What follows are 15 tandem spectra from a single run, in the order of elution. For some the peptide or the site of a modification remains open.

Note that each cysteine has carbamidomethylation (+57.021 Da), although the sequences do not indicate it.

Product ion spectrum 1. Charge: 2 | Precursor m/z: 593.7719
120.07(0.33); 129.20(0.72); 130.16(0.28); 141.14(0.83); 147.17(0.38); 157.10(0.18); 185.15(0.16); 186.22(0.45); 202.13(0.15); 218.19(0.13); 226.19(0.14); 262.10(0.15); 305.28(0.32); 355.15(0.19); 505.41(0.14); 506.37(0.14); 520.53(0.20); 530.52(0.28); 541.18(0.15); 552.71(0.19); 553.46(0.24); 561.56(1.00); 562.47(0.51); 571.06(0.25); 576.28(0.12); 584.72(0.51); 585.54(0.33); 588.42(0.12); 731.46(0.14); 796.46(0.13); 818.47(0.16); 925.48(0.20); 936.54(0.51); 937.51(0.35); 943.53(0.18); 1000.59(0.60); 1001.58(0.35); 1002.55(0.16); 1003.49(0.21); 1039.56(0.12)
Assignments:
m/z 129.20: y1-H2O
m/z 584.72: prec-H2O^2+
m/z 147.17: y1
m/z 925.48: y7
m/z 262.10: b2
m/z 796.46: y6
m/z 1039.56: y8
Top candidate: FNEEYDKNK
Chance of being right: 80%
Measured neutral mass: 1185.529 Da

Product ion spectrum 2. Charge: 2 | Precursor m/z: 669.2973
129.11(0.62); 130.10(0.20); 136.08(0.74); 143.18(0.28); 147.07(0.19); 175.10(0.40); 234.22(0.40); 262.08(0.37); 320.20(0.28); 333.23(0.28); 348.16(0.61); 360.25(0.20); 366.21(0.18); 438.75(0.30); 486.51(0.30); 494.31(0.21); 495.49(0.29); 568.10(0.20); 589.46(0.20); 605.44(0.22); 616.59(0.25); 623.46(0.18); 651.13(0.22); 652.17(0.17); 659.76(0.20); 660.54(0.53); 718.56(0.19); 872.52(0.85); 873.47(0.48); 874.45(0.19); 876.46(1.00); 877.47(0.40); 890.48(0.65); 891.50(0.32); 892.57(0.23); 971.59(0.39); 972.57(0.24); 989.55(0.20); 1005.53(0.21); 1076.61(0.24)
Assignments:
m/z 876.46: y8
m/z 660.54: prec-H2O^2+
m/z 877.47: y8 isotope
m/z 175.10: y1
m/z 234.22: a2
m/z 262.08: b2
m/z 438.75: y8^2+
m/z 333.23: b3
m/z 1076.61: y10
m/z 494.31: y9-H2O^2+
m/z 1005.53: y9
m/z 360.25: y3
Top candidate: NFAEPCGSDGKR
Chance of being right: 80%
Measured neutral mass: 1336.580 Da

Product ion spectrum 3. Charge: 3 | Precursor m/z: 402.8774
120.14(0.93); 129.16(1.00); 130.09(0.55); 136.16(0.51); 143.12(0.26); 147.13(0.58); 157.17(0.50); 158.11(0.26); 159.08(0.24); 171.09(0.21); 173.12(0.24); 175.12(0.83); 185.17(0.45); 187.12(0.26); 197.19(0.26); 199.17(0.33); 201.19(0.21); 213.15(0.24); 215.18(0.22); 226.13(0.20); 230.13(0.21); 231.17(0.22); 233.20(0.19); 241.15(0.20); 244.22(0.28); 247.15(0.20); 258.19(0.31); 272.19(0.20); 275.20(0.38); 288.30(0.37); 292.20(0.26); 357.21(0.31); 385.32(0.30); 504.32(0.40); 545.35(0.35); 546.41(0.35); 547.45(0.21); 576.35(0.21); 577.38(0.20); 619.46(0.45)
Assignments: none made
Top candidate: no peptide assigned
Measured neutral mass: 1205.610 Da

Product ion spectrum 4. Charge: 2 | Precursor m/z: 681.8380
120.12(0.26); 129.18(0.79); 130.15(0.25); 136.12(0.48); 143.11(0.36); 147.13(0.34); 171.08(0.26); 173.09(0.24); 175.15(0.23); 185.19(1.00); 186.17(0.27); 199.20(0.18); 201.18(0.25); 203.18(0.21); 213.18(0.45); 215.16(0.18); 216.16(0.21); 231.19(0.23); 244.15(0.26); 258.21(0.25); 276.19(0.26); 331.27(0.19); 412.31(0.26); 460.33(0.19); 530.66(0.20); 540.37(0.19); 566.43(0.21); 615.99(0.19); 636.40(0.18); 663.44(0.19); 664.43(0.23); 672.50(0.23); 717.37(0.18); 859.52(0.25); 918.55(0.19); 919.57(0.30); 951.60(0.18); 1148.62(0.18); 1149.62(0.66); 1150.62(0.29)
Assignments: none made
Top candidate: no confident match
Measured neutral mass: 1361.661 Da

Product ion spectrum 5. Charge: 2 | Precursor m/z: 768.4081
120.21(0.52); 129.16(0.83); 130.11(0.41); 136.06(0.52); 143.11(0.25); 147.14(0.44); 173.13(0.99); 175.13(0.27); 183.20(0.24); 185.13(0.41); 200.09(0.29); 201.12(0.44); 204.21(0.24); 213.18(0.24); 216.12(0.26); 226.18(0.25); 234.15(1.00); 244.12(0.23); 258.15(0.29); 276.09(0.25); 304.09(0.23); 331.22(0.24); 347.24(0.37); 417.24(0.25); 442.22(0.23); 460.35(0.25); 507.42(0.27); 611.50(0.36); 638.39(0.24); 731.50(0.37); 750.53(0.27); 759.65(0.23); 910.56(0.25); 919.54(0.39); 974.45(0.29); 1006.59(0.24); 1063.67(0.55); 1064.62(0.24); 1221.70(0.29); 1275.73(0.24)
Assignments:
m/z 234.15: y2
m/z 173.13: a2
m/z 129.16: y1-H2O
m/z 136.06: immonium Y
m/z 147.14: y1
m/z 201.12: b2
m/z 611.50: y11^2+ or b6
m/z 1221.70: y11
m/z 216.12: y2-H2O
m/z 331.22: y3
m/z 183.20: b2-H2O
m/z 442.22: y4-NH3
Top candidate: ISIPSLNSTYQPSK as its M+1 isotope
Chance of being right: 75%
Measured neutral mass: 1534.802 Da (M+1 peak)

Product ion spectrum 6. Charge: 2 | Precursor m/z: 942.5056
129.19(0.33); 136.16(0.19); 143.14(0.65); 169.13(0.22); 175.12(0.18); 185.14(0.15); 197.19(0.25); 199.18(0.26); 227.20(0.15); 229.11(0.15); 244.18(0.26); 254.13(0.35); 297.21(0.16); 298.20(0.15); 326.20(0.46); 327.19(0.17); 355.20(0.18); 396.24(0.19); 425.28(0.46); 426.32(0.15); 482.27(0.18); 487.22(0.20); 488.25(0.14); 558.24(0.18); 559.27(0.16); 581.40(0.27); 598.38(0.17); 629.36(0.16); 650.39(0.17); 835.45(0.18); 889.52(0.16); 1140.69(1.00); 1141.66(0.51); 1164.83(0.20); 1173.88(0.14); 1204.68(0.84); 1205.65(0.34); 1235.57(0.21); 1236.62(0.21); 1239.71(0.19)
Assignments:
m/z 1204.68: y10
m/z 254.13: b3
m/z 1205.65: y10 isotope
m/z 129.19: a2
m/z 581.40: b6
m/z 136.16: immonium Y
m/z 175.12: y1
m/z 482.27: b5
m/z 598.38: y5
m/z 889.52: y7
Top candidate: GVPVEVVPM[Oxidation]AYQPVLNR
Chance of being right: 80%
Measured neutral mass: 1882.997 Da

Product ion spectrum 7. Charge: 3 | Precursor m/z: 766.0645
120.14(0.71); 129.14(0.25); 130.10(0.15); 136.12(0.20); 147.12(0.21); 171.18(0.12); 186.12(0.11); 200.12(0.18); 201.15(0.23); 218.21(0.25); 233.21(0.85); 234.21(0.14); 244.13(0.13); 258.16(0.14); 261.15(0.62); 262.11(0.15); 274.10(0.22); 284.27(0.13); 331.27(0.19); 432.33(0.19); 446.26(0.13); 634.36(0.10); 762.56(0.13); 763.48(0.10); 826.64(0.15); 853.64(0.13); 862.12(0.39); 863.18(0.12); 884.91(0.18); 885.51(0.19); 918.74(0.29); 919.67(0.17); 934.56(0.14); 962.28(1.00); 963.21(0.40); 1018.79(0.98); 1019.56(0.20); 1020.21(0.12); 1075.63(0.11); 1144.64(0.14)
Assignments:
m/z 962.28: y17^2+
m/z 1018.79: y18^2+
m/z 233.21: a2
m/z 120.14: immonium F
m/z 261.15: b2
m/z 862.12: y15^2+
m/z 918.74: y16^2+
m/z 129.14: y1-H2O
m/z 218.21: y2
m/z 201.15: y2-NH3
m/z 147.12: y1
m/z 136.12: immonium Y
m/z 331.27: y3
m/z 200.12: y2-H2O
m/z 826.64: y14^2+
m/z 446.26: y4
m/z 762.56: y13^2+
Top candidate: FLISLAQAYRDETDQVDIAK
Chance of being right: 99%
Bonds covered: 10 of 19
Measured neutral mass: 2295.172 Da

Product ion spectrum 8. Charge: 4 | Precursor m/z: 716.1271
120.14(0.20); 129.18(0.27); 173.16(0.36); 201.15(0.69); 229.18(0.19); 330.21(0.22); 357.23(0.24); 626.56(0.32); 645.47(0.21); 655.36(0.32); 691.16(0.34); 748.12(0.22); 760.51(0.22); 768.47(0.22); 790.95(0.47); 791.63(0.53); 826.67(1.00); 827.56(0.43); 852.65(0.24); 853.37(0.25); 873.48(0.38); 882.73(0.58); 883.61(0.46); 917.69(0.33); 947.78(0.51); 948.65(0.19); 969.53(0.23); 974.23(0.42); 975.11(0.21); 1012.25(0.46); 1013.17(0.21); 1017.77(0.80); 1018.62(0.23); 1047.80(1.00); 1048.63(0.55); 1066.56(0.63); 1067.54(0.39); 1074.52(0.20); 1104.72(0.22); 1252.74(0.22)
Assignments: none made
Top candidate: unknown
Measured neutral mass: 2860.479 Da

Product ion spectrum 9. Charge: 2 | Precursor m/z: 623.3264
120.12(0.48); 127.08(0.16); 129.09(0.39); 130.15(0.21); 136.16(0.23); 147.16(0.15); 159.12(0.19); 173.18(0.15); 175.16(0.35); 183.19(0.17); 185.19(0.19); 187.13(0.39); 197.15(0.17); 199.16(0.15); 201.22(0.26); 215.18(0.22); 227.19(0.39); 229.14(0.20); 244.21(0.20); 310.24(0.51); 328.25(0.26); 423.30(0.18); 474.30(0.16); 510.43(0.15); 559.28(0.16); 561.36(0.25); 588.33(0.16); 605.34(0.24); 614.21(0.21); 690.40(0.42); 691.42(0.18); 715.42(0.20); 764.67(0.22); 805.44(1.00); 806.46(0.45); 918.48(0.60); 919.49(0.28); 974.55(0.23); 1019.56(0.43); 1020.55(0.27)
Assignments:
m/z 805.44: y6
m/z 918.48: y7
m/z 310.24: b3-H2O
m/z 806.46: y6 isotope
m/z 1019.56: y8
m/z 690.40: y5
m/z 227.19: b2
m/z 175.16: y1
m/z 919.49: y7 isotope
m/z 1020.55: y8 isotope
m/z 328.25: b3
m/z 561.36: y4
m/z 614.21: prec-H2O^2+
m/z 159.12: immonium W
m/z 691.42: y5 isotope
m/z 423.30: b4-H2O
m/z 474.30: y3
m/z 510.43: y8^2+
m/z 199.16: a2
Top candidate: [Acetyl]-ALTIDESWIR
Chance of being right: 99%
Bonds covered: 7 of 9
Measured neutral mass: 1244.638 Da

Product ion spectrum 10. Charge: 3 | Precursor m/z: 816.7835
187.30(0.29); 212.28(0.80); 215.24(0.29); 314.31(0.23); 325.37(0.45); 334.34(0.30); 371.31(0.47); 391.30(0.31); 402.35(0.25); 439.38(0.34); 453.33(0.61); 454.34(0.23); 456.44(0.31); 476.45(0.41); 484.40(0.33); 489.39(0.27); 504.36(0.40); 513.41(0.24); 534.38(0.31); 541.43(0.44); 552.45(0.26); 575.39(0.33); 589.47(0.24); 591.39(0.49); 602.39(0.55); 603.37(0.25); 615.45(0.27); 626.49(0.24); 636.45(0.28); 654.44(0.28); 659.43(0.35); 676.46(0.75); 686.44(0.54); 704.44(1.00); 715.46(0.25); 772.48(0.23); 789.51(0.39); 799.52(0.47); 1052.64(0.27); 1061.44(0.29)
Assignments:
m/z 602.39: y16^3+
m/z 215.24: b2 or b4^2+
m/z 187.30: a2
m/z 1061.44: y20^2+
m/z 1052.64: y9
m/z 489.39: y5
m/z 626.49: b7-H2O
Top candidate: ITLTGTGTIKVDPVETFWAGLTK
Chance of being right: 45%
Measured neutral mass: 2447.329 Da

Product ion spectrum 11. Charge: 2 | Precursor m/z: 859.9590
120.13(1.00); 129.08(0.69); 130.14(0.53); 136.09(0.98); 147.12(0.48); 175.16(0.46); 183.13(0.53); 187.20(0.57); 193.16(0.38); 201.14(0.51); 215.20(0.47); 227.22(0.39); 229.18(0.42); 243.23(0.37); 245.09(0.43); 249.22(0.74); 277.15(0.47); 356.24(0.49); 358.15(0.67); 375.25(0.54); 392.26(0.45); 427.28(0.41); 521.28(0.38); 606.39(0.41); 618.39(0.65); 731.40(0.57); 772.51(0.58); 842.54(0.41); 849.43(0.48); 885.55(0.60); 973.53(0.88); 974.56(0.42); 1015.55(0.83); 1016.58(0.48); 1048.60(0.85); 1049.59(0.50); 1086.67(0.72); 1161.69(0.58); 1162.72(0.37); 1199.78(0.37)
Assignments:
m/z 136.09: immonium Y
m/z 1048.60: y8
m/z 885.55: y7
m/z 772.51: y6
m/z 1161.69: y9
m/z 201.14: b2-H2O
m/z 1049.59: y8 isotope
m/z 175.16: y1
m/z 427.28: b4-H2O
m/z 1162.72: y9 isotope
Top candidate: MSEPILYLQEVLQR
Chance of being right: 90%
Bonds covered: 5 of 13
Measured neutral mass: 1717.903 Da

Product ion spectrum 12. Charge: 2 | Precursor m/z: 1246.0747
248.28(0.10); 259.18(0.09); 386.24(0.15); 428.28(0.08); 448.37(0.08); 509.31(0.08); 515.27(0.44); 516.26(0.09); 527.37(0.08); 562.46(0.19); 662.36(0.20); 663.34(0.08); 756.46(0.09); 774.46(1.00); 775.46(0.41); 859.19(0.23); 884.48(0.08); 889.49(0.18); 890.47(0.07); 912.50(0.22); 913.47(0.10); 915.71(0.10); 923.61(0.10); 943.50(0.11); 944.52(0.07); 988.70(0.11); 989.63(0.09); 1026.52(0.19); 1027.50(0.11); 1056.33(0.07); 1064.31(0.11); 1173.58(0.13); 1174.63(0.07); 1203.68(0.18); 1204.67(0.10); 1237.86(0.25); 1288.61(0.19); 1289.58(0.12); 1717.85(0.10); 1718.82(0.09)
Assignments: none made
Top candidate: unassigned
Measured neutral mass: 2490.135 Da

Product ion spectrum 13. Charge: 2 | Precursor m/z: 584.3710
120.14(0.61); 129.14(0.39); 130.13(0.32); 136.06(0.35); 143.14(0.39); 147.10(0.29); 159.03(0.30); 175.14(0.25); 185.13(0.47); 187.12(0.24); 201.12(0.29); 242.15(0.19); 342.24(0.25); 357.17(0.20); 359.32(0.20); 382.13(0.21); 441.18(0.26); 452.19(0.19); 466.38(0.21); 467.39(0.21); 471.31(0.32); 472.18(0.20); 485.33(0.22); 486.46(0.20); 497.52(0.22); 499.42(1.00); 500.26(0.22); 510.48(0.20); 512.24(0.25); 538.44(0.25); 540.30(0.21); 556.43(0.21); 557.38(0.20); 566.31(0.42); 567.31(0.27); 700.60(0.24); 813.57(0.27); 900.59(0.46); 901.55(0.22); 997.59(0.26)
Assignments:
m/z 499.42: y9^2+
m/z 900.59: y8
m/z 143.14: a2
m/z 129.14: y1-H2O
m/z 147.10: y1
m/z 813.57: y7
m/z 997.59: y9
m/z 700.60: y6
m/z 901.55: y8 isotope
m/z 242.15: y2-H2O
Top candidate: GIPSIVDILLK
Chance of being right: 98%
Bonds covered: 5 of 10
Measured neutral mass: 1166.727 Da

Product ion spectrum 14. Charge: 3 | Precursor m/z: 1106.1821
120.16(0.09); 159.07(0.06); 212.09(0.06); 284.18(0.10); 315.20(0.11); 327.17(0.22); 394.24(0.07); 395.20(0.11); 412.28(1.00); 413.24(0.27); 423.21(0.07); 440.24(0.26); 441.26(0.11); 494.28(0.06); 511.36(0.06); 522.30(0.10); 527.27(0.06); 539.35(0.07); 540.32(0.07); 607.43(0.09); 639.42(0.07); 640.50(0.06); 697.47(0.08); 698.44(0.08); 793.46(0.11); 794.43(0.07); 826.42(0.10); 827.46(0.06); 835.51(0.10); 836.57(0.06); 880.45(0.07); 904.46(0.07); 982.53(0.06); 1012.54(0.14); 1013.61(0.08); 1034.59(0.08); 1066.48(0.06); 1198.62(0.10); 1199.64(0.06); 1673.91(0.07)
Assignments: none made
Top candidate: unidentified
Measured neutral mass: 3315.524 Da

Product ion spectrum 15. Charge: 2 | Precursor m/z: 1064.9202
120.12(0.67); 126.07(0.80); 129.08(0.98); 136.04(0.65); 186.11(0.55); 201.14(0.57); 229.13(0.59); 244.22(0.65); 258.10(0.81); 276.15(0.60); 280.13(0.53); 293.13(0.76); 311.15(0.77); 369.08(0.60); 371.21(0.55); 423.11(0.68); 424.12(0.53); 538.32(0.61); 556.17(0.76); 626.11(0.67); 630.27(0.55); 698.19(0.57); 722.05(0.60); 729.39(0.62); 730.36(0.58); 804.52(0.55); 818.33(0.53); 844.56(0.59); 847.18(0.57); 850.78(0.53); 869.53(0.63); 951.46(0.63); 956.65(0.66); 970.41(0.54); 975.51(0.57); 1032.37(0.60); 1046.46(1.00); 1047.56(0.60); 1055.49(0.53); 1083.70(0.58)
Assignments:
m/z 1046.46: b9
m/z 258.10: b2
m/z 556.17: y4
m/z 120.12: immonium F
m/z 1047.56: b9 isotope
m/z 1083.70: y9
m/z 975.51: b8
m/z 970.41: y8
Top candidate: EQQEEMEAALADLDCFDD
Chance of being right: 40%
Measured neutral mass: 2127.826 Da

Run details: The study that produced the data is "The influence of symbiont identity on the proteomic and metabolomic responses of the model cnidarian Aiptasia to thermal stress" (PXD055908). organism=Exaiptasia diaphana. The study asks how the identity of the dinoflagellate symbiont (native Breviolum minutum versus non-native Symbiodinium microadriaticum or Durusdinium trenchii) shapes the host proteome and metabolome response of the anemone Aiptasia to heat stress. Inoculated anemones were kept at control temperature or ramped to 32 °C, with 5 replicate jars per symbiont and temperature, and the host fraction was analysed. Sample details: material: host tissue fraction (symbionts removed). Digestion: trypsin. Fragment spectra were generated by HCD and measured on Orbitrap Fusion Lumos. Fragment m/z values are accurate only to about 0.5.